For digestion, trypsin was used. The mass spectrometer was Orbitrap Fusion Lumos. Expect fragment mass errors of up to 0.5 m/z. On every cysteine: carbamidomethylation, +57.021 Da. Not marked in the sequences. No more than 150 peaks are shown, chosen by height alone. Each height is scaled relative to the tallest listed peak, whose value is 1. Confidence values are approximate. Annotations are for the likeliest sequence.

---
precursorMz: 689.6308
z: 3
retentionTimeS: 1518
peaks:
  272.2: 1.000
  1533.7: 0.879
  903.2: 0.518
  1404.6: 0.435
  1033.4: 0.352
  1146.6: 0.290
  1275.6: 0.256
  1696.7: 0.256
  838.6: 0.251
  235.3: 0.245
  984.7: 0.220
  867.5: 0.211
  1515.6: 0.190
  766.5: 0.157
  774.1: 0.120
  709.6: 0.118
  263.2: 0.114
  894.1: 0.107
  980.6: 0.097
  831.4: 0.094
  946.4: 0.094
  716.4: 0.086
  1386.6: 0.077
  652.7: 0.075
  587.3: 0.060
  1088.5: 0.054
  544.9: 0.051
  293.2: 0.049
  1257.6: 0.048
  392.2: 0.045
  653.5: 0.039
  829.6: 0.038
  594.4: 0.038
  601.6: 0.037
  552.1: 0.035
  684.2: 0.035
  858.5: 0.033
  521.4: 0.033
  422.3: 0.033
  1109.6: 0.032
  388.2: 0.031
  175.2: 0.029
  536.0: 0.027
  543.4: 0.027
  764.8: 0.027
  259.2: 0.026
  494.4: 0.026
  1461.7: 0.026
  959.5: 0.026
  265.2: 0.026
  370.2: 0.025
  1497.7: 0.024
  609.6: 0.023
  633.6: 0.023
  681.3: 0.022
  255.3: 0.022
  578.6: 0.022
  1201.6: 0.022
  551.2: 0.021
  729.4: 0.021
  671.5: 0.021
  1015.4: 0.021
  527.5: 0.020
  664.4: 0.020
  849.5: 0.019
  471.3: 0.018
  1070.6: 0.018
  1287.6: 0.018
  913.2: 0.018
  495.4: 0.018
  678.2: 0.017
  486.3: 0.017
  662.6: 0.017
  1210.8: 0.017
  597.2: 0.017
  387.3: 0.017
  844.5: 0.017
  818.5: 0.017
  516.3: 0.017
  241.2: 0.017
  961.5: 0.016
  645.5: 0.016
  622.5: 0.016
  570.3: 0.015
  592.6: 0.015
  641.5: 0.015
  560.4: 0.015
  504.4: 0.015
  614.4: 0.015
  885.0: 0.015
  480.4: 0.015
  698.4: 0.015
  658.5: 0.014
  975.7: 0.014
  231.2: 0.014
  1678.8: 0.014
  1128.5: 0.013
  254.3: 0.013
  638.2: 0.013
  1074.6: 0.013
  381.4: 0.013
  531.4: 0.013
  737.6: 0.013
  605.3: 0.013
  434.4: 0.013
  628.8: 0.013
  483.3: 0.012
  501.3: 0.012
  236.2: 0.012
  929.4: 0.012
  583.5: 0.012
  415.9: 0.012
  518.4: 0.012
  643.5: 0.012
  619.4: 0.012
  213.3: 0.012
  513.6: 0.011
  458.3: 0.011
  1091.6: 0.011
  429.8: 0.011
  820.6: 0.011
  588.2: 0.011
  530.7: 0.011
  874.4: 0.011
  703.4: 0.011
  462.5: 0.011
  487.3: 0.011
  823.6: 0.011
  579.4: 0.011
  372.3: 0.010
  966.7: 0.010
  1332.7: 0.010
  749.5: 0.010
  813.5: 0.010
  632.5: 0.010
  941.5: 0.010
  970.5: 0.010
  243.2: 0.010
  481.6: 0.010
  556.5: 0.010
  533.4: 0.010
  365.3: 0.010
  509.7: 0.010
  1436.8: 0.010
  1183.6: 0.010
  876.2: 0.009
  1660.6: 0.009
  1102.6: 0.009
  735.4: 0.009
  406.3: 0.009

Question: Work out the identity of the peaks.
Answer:
- 175.2: y1
- 272.2: y2
- 858.5: y7
- 494.4: y8^2+
- 609.6: y10^2+
- 652.7: y11^2+
- 709.6: y12^2+
- 774.1: y13^2+
- 838.6: y14^2+
- 903.2: y15^2+
- 984.7: y16^2+
- 263.2: b2
- 392.2: b3
- 521.4: b4
- 370.2: y3-17
- 894.1: y15-18^2+
- 235.3: a2

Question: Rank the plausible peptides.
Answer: VYEEELSDDEAEDRDPR
Confidence in the match: 0.99

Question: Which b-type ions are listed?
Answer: b2, b3 and b4.